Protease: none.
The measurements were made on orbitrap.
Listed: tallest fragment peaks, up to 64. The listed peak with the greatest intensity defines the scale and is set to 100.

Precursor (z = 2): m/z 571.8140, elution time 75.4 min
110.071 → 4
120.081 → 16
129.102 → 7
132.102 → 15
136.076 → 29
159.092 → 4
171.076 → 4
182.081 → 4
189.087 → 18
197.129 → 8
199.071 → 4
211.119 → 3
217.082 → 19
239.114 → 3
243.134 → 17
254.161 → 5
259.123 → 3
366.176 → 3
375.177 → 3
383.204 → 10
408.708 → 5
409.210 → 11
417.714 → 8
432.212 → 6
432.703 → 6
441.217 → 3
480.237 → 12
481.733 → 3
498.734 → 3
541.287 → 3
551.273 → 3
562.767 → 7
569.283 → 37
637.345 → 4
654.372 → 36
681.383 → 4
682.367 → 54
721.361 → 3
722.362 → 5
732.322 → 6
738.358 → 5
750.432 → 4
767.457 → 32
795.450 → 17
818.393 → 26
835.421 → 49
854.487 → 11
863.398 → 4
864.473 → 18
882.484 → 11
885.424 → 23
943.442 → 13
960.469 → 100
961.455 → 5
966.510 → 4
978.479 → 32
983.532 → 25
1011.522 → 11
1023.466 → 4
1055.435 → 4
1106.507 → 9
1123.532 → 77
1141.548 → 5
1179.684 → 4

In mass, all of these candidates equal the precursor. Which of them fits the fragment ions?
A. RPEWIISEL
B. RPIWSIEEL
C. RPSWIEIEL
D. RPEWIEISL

The answer is A. How many b and y ions match? 8 for A, 4 for B, 4 for C and 6 for D.

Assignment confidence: confident
Identified fragments:
b5 682.367
b4 569.283
a5 654.372
a6 767.457
a8 983.532
b7-H2O 864.473
y2-H2O 243.134
b6 795.450
y1 132.102
b7 882.484
a7 854.487
b8 1011.522
b3 383.204
b2 254.161
Imm-W 159.092
a4 541.287
b4-H2O 551.273
b3-NH3 366.176